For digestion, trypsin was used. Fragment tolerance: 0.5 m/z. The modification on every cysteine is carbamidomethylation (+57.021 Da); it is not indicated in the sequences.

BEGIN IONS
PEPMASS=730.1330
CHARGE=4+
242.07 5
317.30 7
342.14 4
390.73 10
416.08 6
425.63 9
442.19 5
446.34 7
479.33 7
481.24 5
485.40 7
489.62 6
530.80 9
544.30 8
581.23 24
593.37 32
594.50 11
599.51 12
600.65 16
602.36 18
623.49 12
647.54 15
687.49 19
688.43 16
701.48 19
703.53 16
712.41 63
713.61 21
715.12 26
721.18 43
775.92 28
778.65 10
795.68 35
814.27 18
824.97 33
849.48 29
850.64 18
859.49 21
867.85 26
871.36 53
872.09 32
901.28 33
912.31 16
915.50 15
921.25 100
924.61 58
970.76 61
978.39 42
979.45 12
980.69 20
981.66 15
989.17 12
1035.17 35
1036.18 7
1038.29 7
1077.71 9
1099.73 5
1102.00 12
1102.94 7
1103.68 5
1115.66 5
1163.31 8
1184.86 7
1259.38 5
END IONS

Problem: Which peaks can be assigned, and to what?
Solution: y(3) (317.30), y(4) (446.34), b(8)^2+ (479.33), y(8)^2+ (489.62), y(14)^3+ (530.80), y(5) (593.37), y(5) 13C (594.50), b(10)^2+ (600.65), b(5) (602.36), b(17)^3+ (647.54), y(12)-18^2+ (701.48), y(6) (721.18), b(20)^3+ (775.92), y(14)^2+ (795.68), b(14)^2+ (814.27), b(21)^3+ (824.97), y(7) (849.48), y(7) 13C (850.64), y(15)^2+ (859.49), b(22)^3+ (867.85), b(15)^2+ (871.36), b(16)^2+ (921.25), b(17)^2+ (970.76), y(8) (978.39), y(8) 13C (979.45), b(18)^2+ (1035.17), y(9) (1077.71), y(19)^2+ (1102.00), b(20)^2+ (1163.31)

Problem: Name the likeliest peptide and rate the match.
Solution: MRSNILELNEQGIKDVVEQQFEVAK
Reliability: 99%

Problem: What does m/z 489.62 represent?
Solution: Peak m/z 489.62 -> y(8)^2+: the last 8 residues (EQQFEVAK), charge 2+.

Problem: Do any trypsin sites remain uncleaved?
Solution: Yes; the enzyme missed 2, after R2 and K14.

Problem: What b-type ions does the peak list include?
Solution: b5, b8, b10, b14, b15, b16, b17, b18, b20, b21 and b22.

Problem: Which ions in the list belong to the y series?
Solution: y3, y4, y5, y6, y7, y8, y9, y14, y15 and y19.